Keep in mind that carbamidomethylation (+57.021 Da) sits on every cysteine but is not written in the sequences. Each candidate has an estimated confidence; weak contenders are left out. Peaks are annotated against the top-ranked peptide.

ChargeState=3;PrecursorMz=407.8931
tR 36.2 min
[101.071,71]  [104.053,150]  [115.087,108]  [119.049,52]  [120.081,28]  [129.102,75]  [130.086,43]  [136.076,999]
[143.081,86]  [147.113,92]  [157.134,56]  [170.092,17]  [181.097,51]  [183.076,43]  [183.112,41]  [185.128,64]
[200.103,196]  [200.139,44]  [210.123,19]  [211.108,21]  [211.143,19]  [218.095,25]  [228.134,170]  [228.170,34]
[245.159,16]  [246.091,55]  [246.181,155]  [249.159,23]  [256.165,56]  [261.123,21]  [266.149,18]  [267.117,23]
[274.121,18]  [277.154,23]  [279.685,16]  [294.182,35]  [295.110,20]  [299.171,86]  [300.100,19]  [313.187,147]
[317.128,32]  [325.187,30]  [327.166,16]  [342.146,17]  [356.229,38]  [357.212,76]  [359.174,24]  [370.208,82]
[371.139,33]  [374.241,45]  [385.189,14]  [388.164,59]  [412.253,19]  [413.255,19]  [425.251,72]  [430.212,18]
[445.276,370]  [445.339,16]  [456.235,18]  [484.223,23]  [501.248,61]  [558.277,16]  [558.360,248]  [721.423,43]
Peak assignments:
y1 147.113
y2 246.181
y3 374.241
y4 445.276
y5 558.360
y5++ 279.685
y6 721.423
b2 143.081
b3 256.165
b4 370.208
b5 501.248
y1-H2O 129.102
y1-NH3 130.086
y3-H2O 356.229
y3-NH3 357.212
b5-NH3 484.223
a2 115.087
a3 228.170
int. AL-CO 157.134
int. AL 185.128
int. AQ 200.103
int. LN-CO 200.139
int. NM-CO 218.095
int. LN 228.134
int. NM 246.091
int. YI-CO 249.159
int. MY-CO 267.117
int. YI 277.154
int. MY 295.110
int. ALN 299.171
int. IAQ 313.187
int. LNM 359.174
int. IAQV 412.253
int. ALNM 430.212
imm(Q) 101.071
imm(M) 104.053
imm(Y) 136.076
Candidate peptides:
  AALNMYIAQVK (secure)
Modifications: none; Formula: C55H92N14O15S; Calculated mass: 1220.6587 Da; Bond coverage: 9 of 10; Observed mass: 1220.657 Da; Residues the ladder does not order: none

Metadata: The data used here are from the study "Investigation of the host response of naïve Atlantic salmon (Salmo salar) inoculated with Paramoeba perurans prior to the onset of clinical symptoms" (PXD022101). The sample derives from Salmo salar. Naive Atlantic salmon were challenged with the amoeba Paramoeba perurans, the cause of amoebic gill disease, and gill and serum were sampled from unchallenged controls and at 2, 3, 4, 7, 9, 11 and 14 days post-inoculation (four fish per timepoint). Label-free proteomics compared each timepoint with naive controls to characterise the early host immune response. This deposit holds serum runs only. Sample conditions: material: blood serum. Proteolysis was carried out with trypsin. The instrument in this experiment was Q Exactive; ions were fragmented by HCD.